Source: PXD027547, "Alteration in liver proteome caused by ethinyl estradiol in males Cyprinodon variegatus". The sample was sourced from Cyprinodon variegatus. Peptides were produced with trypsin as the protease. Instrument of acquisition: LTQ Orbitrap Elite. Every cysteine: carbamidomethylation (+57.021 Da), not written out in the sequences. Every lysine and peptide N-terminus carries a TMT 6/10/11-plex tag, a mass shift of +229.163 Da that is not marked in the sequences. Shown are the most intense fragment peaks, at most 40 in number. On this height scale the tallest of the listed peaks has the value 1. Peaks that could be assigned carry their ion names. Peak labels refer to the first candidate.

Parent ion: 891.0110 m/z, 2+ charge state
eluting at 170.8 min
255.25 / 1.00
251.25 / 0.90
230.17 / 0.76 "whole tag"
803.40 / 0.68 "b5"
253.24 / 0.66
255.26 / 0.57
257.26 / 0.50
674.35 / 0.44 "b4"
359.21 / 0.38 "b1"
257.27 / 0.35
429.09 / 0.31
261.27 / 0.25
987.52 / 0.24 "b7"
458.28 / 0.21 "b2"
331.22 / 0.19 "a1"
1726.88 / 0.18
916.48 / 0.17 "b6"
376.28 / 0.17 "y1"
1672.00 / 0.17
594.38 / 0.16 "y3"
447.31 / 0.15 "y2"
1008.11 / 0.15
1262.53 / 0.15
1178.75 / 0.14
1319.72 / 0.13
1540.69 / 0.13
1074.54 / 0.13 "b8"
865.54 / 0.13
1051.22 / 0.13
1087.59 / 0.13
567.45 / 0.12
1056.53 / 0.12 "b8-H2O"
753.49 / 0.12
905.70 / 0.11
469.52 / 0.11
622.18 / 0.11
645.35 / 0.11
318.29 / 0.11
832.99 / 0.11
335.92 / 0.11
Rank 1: EVTDEIASIFAK, secure, 99%
Error: +2.8 ppm | Intensity explained: 35% | Backbone bonds with an ion: 10 of 11 | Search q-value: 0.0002 | Protein's organism: Cyprinodon variegatus